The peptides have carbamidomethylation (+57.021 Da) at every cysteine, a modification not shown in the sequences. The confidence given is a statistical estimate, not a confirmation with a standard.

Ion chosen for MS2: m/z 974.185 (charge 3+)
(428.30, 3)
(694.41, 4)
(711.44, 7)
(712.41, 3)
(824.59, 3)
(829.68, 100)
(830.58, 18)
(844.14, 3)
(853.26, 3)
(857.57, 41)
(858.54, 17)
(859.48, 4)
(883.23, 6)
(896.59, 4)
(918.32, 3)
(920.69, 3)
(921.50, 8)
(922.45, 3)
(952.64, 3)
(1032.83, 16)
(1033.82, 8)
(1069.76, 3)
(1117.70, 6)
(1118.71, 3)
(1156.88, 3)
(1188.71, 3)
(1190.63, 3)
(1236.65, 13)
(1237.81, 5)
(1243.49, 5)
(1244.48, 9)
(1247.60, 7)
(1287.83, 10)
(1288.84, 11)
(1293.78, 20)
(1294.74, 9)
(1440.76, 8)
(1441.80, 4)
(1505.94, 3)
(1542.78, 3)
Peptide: TVVQPGPGGGAPVAVGSGEFSVLPCQLVLK, probability 0.90
Molecular formula: C131H214N34O39S
Calculated mass: 2919.5528 Da
Explained intensity: 34%
Cleavages seen: 8 of 29
Source protein: NADPH:adrenodoxin oxidoreductase, mitochondrial (CHLRE_13g562550v5, A0A2K3CZ17)
Protein positions: 353-382
Organism: Chlamydomonas reinhardtii
Neutral mass: 2919.533 Da
Residues the ladder does not order: T1-Q4, P5-A11, P12-V13, G16-F20, V22-L23, P24-K30
Ion assignments:
- y7+, 857.57
- y9+, 1069.76
- y10+, 1156.88
- b4+, 428.30
- b11+, 921.50
- b13+, 1117.70
- b14+, 1188.71
- b15+, 1287.83
- b20++, 883.23
- b23++, 1032.83
- y7+ 13C, 858.54
- b11+ 13C, 922.45
- b13+ 13C, 1118.71
- b15+ 13C, 1288.84

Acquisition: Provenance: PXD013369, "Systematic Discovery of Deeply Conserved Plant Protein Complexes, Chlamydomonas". Origin (species): Chlamydomonas reinhardtii. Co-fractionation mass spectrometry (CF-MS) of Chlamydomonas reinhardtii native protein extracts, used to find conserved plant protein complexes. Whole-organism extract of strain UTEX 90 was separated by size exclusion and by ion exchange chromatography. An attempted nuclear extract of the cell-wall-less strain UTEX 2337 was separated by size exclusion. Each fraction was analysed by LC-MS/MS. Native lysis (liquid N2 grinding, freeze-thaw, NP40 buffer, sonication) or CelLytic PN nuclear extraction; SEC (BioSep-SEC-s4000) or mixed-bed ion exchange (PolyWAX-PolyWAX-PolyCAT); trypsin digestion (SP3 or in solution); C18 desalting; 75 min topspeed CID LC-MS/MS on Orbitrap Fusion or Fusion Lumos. Sample conditions: run type: fraction series; strain: UTEX 2337 (cell wall-less); material: whole cells; extract: nuclear extract (CelLytic PN kit); method: size exclusion fractionation (BioSep-SEC-s4000), Orbitrap Fusion; fraction: 34. The enzyme used for digestion was trypsin. Fragment m/z values are accurate only to about 0.5.